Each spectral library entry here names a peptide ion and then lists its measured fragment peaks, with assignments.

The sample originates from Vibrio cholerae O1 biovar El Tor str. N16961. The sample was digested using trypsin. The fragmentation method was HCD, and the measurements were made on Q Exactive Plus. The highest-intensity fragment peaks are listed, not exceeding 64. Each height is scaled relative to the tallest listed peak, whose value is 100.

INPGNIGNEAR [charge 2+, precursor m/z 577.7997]
101.071 -> 5
104.053 -> 4
120.081 -> 4
127.087 -> 3 = PG-CO internal
129.102 -> 6
136.075 -> 4
141.066 -> 2
141.102 -> 4
147.112 -> 5
155.081 -> 12 = PG internal
158.092 -> 3 = y1-NH3+
159.076 -> 4
175.118 -> 7 = y1+
183.112 -> 14
187.071 -> 9
199.179 -> 2
200.139 -> 9 = a2+
211.107 -> 9 = b2-NH3+
212.102 -> 3 = NP internal
228.134 -> 19 = b2+
246.155 -> 14 = y2+
251.101 -> 3
258.107 -> 4
260.106 -> 4
269.123 -> 23 = NPG internal
278.088 -> 5
300.154 -> 4
308.159 -> 2 = b3-NH3+
354.212 -> 13 = a4+
365.180 -> 8 = b4-NH3+
382.208 -> 7 = b4+
383.194 -> 3
404.212 -> 3
407.125 -> 2
455.721 -> 11 = y9-NH3++
464.234 -> 57 = y9++
475.251 -> 4
478.166 -> 5
478.268 -> 3
479.222 -> 3 = b5-NH3+
489.239 -> 5 = y4+
504.231 -> 3
514.283 -> 2
521.257 -> 2 = y10++
546.261 -> 67 = y5+
549.234 -> 3
556.244 -> 3
588.333 -> 3
659.350 -> 23 = y6+
676.330 -> 3
724.413 -> 3
740.326 -> 2
741.329 -> 6
756.358 -> 2 = y7-NH3+
772.464 -> 2
773.385 -> 23 = y7+
813.377 -> 5 = y8-NH3+
830.409 -> 39 = y8+
841.379 -> 3
854.413 -> 4
910.435 -> 6 = y9-NH3+
927.461 -> 100 = y9+
1041.506 -> 3 = y10+
1052.471 -> 9
Confidence: near certain

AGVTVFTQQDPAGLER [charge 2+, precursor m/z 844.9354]
120.081 -> 10 = imm(F)
129.102 -> 27
136.075 -> 55
147.112 -> 11
173.128 -> 7 = VT-CO internal
175.119 -> 28 = y1+
181.097 -> 25
199.107 -> 7
201.123 -> 11 = VT internal
227.102 -> 12
228.134 -> 9 = b3+
233.130 -> 8
235.074 -> 12
260.196 -> 8
275.102 -> 10
286.104 -> 8
292.128 -> 24
304.160 -> 11 = y2+
311.171 -> 45 = b4-H2O+
329.182 -> 21 = b4+
342.129 -> 10
382.243 -> 8
410.239 -> 27 = b5-H2O+
428.250 -> 7 = b5+
458.241 -> 8
474.267 -> 10 = y4+
557.309 -> 10 = b6-H2O+
591.323 -> 19
596.266 -> 12
642.355 -> 100 = y6+
649.426 -> 29
670.447 -> 21
699.871 -> 16
711.293 -> 20
757.385 -> 22 = y7+
774.414 -> 18
813.402 -> 24
836.401 -> 7
839.389 -> 14
868.414 -> 14 = y8-NH3+
885.418 -> 21
925.460 -> 8
940.436 -> 32
984.488 -> 10
986.595 -> 14
1013.502 -> 26 = y9+
1014.492 -> 8
1053.523 -> 23
1055.528 -> 9
1057.607 -> 8
1069.504 -> 9
1114.548 -> 55 = y10+
1116.544 -> 8
1154.569 -> 35
1155.558 -> 15
1172.647 -> 22
1244.578 -> 9
1261.611 -> 77 = y11+
1263.601 -> 10
1267.653 -> 13
1360.681 -> 17 = y12+
1361.667 -> 10
1368.677 -> 9 = b14-NH3+
1398.740 -> 42
Confidence: near certain

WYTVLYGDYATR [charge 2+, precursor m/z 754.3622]
101.071 -> 18
102.055 -> 7
104.053 -> 6
110.071 -> 10
120.080 -> 37
129.102 -> 37
130.065 -> 17
136.075 -> 62 = imm(Y)
147.076 -> 5
147.112 -> 5
159.091 -> 58 = imm(W)
159.112 -> 22
170.059 -> 9
171.076 -> 6
171.148 -> 10
173.127 -> 17 = TV-CO internal
175.118 -> 27 = y1+
185.164 -> 5 = VL-CO internal
199.144 -> 8
199.179 -> 6
201.122 -> 23 = TV internal
211.145 -> 6
213.158 -> 5 = VL internal
215.138 -> 7
217.080 -> 9
250.121 -> 19
256.939 -> 6
260.105 -> 7
300.154 -> 22
305.127 -> 41
322.154 -> 66 = a2+
346.174 -> 8
350.147 -> 20 = b2+
385.243 -> 6
416.155 -> 9
433.186 -> 42 = b3-H2O+
451.192 -> 21 = b3+
510.264 -> 44 = y4+
613.324 -> 36
671.307 -> 6
682.311 -> 48 = y6+
725.335 -> 7
741.426 -> 6
842.399 -> 7
845.377 -> 97 = y7+
958.456 -> 100 = y8+
996.457 -> 37
1057.521 -> 33 = y9+
1095.521 -> 7
1096.520 -> 7
1158.572 -> 84 = y10+
1265.559 -> 7
1321.619 -> 21
1323.629 -> 9
Confidence: near certain